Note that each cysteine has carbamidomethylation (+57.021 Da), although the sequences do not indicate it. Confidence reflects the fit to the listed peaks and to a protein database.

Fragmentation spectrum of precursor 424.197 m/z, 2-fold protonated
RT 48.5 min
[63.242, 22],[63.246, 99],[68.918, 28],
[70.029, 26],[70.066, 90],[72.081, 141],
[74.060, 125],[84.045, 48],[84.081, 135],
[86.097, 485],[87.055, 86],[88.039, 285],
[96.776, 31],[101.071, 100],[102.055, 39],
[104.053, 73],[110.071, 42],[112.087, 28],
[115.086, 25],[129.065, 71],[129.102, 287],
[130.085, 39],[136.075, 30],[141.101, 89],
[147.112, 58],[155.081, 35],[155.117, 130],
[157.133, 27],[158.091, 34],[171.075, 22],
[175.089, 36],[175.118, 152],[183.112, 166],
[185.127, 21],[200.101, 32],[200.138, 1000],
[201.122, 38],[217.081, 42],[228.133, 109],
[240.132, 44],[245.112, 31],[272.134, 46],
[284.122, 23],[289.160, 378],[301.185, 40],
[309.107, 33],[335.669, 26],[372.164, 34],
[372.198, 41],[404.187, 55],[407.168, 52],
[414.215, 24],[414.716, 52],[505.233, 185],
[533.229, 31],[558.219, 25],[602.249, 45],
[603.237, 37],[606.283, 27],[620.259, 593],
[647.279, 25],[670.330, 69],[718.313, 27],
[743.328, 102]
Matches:
1) NIDTDNR, 99%
Modified residues: none | Formula: C32H54N12O15 | Intensity explained: 58% | Termini: one end was not made by the enzyme
Peak identities: 74.06 = immonium T, 86.10 = immonium L/I, 87.06 = a(1), 88.04 = immonium D, 112.09 = immonium R-NH3, 158.09 = y(1)-NH3, 175.12 = y(1), 200.14 = a(2), 217.08 = int DT, 228.13 = b(2), 272.13 = y(2)-NH3, 289.16 = y(2), 404.19 = y(3), 505.23 = y(4), 602.25 = y(5)-H2O, 603.24 = y(5)-NH3, 620.26 = y(5)

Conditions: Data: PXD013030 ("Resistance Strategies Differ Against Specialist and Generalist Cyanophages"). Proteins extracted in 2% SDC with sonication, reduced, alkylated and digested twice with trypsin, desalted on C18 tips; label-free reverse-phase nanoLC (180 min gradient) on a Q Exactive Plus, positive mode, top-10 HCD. Sample conditions: organism: Synechococcus; treatment: cyanophage infection. Digest: trypsin. The technique used to fragment the peptides was HCD.